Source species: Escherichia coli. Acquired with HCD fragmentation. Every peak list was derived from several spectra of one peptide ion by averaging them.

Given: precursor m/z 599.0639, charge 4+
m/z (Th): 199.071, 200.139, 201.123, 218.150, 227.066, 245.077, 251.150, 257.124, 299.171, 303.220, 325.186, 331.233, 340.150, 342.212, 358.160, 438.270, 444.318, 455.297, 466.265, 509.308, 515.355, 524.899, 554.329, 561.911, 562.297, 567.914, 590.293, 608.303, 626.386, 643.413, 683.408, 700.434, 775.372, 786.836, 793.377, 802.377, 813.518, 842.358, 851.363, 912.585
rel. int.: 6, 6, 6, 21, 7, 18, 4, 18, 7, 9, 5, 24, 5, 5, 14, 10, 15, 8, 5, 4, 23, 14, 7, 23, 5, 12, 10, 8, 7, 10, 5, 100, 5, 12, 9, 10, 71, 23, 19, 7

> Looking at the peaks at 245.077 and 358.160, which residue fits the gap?
With a residue mass of 113.084, leucine or isoleucine (L/I) matches the gap of 113.083.

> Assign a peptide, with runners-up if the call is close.
EDLLHGGAH[Phospho]KTNQVLGQALLAK
Certainty: 99%

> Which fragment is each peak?
200.139 [y2-H2O]; 201.123 [y2-NH3]; 218.150 [y2]; 227.066 [b2-H2O]; 245.077 [b2]; 251.150 [int. LH]; 257.124 [int. GQA]; 299.171 [int. LGQ]; 331.233 [y3]; 340.150 [b3-H2O]; 358.160 [b3]; 444.318 [y4]; 515.355 [y5]; 590.293 [b5-H2O]; 608.303 [b5]; 626.386 [y6-NH3]; 643.413 [y6]; 683.408 [y7-NH3]; 700.434 [y7]; 775.372 [b8-H2O]; 793.377 [b8]; 813.518 [y8]; 912.585 [y9]